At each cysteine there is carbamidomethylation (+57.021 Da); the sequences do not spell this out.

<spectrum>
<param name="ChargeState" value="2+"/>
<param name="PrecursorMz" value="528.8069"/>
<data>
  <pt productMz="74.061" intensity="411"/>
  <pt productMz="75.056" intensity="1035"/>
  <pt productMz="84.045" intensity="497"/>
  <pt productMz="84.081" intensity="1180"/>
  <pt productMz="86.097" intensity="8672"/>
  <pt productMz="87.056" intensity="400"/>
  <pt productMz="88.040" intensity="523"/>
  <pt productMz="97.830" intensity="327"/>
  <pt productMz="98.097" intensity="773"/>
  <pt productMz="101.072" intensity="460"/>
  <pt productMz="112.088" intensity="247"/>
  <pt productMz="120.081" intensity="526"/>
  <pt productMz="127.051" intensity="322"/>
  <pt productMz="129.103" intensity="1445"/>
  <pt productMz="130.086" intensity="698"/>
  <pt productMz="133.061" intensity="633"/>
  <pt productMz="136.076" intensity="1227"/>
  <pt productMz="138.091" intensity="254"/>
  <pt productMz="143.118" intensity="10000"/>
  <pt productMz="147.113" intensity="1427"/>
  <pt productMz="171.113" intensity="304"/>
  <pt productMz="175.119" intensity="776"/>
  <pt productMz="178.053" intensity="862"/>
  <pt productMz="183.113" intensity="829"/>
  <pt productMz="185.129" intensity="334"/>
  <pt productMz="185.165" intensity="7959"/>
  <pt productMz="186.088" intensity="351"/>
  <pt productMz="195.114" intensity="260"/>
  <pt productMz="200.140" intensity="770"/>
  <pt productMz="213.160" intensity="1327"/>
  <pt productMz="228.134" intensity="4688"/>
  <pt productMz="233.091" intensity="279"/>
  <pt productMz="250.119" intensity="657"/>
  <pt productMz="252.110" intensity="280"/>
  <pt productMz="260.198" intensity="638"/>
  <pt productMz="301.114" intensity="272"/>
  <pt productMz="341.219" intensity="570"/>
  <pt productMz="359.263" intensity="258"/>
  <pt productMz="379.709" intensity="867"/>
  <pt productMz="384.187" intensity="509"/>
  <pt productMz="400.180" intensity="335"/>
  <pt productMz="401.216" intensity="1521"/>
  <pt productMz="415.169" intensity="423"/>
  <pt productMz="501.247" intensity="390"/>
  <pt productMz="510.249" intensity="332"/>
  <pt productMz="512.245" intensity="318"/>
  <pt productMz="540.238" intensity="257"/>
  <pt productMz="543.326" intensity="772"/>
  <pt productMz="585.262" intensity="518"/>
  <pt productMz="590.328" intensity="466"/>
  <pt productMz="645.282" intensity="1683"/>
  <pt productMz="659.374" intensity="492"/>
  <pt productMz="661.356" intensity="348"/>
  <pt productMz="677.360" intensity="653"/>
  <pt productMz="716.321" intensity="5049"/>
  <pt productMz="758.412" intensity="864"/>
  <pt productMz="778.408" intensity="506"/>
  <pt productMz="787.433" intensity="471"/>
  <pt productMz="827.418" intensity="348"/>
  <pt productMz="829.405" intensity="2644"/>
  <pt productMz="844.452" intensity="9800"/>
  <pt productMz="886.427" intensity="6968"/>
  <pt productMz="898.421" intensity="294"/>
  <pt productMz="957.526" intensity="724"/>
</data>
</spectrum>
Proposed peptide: VIGQNDAVLK (confident, 99%)
Formula: C46H81N13O15
Precursor error: +1.6 ppm
Cleavages seen: 6 of 9
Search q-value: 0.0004
Source protein: ATP-dependent Clp protease ATP-binding subunit ClpC (SAMN05444388_105331, A0A1M5PDC3)
Position in protein: 540-549
Species: Flavobacterium johnsoniae
Observed mass: 1055.599 Da
Residues the ladder does not order: V1-I2, N5-A7
Explained peaks: 84.045: Imm-Q-NH3; 84.081: Imm-K-NH3; 86.097: Imm-L/I; 87.056: Imm-N; 88.040: Imm-D; 101.072: Imm-Q; 129.103: y1-H2O; 130.086: y1-NH3; 147.113: y1; 185.165: a2; 213.160: b2; 260.198: y2; 301.114: internal NDA; 359.263: y3; 400.180: internal NDAV; 659.374: y6; 787.433: y7; 844.452: y8

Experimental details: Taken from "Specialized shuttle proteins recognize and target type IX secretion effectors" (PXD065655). Derived from Flavobacterium johnsoniae. Conditions of this sample: strain: CJ1827 (streptomycin-resistant derivative of ATCC 17061); material: cell lysate; medium: Casitone Yeast Extract (CYE); extract: anti-GFP co-immunoprecipitation after DSSO cross-linking. Digested with trypsin. The mass spectrometer used for acquisition was Q Exactive Plus. These are deconvoluted peaks, so an ion of higher charge, the precursor included, can appear at its 1+ m/z.